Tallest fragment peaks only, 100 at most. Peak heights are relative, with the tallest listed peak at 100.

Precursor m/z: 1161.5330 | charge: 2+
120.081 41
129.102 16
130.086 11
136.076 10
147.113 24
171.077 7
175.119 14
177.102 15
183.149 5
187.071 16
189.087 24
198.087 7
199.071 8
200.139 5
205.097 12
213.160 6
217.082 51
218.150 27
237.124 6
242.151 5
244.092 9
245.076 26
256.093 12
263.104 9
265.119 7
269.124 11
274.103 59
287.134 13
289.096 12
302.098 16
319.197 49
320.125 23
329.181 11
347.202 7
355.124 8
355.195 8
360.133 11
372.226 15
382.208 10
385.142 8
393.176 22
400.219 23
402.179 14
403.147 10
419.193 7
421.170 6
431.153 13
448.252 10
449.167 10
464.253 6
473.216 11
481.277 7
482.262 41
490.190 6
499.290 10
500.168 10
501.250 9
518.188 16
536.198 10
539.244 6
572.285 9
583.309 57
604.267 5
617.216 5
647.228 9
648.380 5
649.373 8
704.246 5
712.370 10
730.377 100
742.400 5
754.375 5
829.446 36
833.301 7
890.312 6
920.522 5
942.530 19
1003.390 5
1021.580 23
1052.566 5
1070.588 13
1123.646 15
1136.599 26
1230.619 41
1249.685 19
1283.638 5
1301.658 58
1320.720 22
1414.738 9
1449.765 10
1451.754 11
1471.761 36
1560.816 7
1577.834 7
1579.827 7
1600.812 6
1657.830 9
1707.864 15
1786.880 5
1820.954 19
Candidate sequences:
1) SEGFDEGEGLAC[Carbamidomethyl]QLVFTYTAK [99%]
Calculated monoisotopic mass: 2321.0522 Da; Mass error: -0.3 ppm; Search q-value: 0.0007; Protein match: RWD domain-containing protein 1 (LOC118268407, A0A2H1WP44); Position in protein: 39-59; Order not fixed by the main ion series: S1-E2
Fragment matches: 147.113 y1 | 218.150 y2 | 319.197 y3 | 482.262 y4 | 583.309 y5 | 730.377 y6 | 829.446 y7 | 942.530 y8 | 1070.588 y9 | 1230.619 y10 | 1301.658 y11 | 1414.738 y12 | 1471.761 y13 | 1600.812 y14 | 1657.830 y15 | 1786.880 y16 | 217.082 b2 | 274.103 b3 | 421.170 b4 | 536.198 b5 | 129.102 y1-H2O | 130.086 y1-NH3 | 200.139 y2-H2O | 464.253 y4-H2O | 712.370 y6-H2O | 1283.638 y11-H2O | 199.071 b2-H2O | 256.093 b3-H2O | 518.188 b5-H2O | 647.228 b6-H2O | 704.246 b7-H2O | 833.301 b8-H2O | 890.312 b9-H2O | 189.087 a2 | 393.176 a4 | 177.102 internal GF-CO | 187.071 internal EG | 205.097 internal GF | 213.160 internal LV | 237.124 internal TY-CO | 242.151 internal QL | 244.092 internal GEG | 245.076 internal DE | 263.104 internal FD | 265.119 internal TY | 289.096 internal C[Carbamidomethyl]Q | 302.098 internal DEG | 320.125 internal GFD | 360.133 internal AC[Carbamidomethyl]Q | 402.179 internal C[Carbamidomethyl]QL | 449.167 internal EGFD | 473.216 internal LAC[Carbamidomethyl]Q | 501.250 internal C[Carbamidomethyl]QLV | 120.081 immonium F | 136.076 immonium Y

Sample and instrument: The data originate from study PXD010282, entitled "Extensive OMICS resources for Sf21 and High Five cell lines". Species listed for the study: Spodoptera frugiperda and Trichoplusia ni. Conditions of this sample: strain: Sf21; material: cells; extract: tryptic peptides, high pH reversed-phase prefractionated; method: MaxQuant Andromeda peak list, HCD FTMS. The enzyme used for digestion was trypsin. Peaks come from MaxQuant's processed lists, in which most multiply charged fragments are given as 1+.